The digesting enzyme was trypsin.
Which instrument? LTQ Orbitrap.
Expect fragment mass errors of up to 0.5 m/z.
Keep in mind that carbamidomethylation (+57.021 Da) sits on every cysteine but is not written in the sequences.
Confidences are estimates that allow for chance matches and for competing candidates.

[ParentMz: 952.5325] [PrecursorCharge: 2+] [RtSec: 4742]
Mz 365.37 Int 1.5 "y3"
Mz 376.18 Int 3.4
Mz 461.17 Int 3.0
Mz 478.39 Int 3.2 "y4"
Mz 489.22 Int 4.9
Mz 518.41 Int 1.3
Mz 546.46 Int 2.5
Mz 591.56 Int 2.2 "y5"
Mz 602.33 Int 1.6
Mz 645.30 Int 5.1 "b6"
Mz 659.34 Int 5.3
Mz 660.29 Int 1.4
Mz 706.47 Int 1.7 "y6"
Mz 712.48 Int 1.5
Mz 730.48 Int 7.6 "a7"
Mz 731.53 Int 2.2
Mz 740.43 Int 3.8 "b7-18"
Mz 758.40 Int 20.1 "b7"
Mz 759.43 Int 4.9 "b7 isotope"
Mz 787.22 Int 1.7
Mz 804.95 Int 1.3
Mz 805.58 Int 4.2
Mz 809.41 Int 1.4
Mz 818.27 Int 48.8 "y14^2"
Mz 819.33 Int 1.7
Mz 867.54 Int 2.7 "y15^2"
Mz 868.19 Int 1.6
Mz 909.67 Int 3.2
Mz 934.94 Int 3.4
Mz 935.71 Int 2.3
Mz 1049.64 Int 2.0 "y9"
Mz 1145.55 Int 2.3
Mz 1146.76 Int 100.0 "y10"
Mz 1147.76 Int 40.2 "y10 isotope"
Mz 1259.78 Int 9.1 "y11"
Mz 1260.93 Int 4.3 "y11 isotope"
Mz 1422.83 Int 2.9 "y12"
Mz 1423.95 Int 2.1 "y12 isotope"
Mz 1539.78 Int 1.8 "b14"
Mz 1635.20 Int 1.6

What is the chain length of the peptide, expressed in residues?
It has 17 residues.

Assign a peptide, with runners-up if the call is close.
- LGVPDYIPSQQDILLAR(+6) (almost certain, 99%)

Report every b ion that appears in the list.
b6, b7 and b14.